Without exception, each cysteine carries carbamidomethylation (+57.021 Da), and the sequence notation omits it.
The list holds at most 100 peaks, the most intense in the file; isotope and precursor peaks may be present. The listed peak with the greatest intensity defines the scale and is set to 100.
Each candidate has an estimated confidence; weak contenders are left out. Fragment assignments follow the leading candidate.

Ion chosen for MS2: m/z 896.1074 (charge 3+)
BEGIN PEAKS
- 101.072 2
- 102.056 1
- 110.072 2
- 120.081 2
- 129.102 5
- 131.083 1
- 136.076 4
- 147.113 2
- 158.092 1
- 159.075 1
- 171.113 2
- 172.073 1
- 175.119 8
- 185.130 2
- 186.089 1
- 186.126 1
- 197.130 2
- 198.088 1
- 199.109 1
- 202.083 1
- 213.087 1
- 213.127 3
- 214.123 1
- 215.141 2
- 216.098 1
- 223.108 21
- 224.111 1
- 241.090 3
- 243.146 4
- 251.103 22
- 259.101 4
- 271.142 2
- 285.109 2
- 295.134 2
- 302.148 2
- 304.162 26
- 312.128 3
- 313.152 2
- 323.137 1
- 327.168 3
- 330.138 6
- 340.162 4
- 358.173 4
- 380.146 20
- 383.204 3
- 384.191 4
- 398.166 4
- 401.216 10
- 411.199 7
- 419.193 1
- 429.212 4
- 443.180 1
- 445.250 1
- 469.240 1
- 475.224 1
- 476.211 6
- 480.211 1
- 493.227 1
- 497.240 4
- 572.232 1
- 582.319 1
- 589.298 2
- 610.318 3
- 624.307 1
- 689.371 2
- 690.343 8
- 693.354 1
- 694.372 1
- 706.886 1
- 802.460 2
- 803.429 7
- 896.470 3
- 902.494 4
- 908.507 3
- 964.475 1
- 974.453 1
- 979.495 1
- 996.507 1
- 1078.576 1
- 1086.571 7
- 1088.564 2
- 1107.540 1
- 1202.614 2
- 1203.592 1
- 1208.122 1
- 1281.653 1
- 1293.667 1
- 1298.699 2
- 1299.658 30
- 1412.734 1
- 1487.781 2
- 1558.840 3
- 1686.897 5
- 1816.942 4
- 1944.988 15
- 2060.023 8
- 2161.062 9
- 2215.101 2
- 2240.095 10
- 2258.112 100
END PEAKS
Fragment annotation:
y20 2258.112
y17 1944.988
a6 401.216
y20-H2O 2240.095
y19 2161.062
y18 2060.023
y1 175.119
b6-H2O 411.199
b5 330.138
y15 1686.897
b6 429.212
QATG internal 358.173
y14 1558.840
b5-H2O 312.128
Imm-Q 101.072
GL internal 171.113
y6 689.371
y7 802.460
IA internal 185.130
VP internal 197.130
AAQ internal 271.142
a5 302.148
Imm-E 102.056
PT internal 199.109
GGG internal 172.073
y4 445.250
PTDE internal 443.180
b3-H2O 198.088
b3 216.098
SGG internal 202.083
y1-NH3 158.092
b2 159.075
y17-NH3^2 964.475
a2 131.083
Peptide call: ASGGGVPTDEEQATGLEREIMIAAQR (99%)
Calculated monoisotopic mass: 2685.3028 Da
Matched intensity: 46%
Backbone bonds with an ion: 13 of 25
Protein match: Cytochrome c oxidase subunit 5B, mitochondrial (Cox5b, P12075)
Peptide ends: one end was not made by the enzyme
Stretches of unproven order: A1-S2, A13-E19, M21-I22, A23-Q25

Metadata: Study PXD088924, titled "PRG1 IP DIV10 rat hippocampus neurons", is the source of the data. The origin of the sample is Rattus norvegicus. Conditions of this sample: material: primary hippocampal neurons, immunoprecipitate; time: 10 days in vitro. The proteins were cleaved with trypsin. The instrument used was Q Exactive HF-X. Peaks come from MaxQuant's processed lists, in which most multiply charged fragments are given as 1+.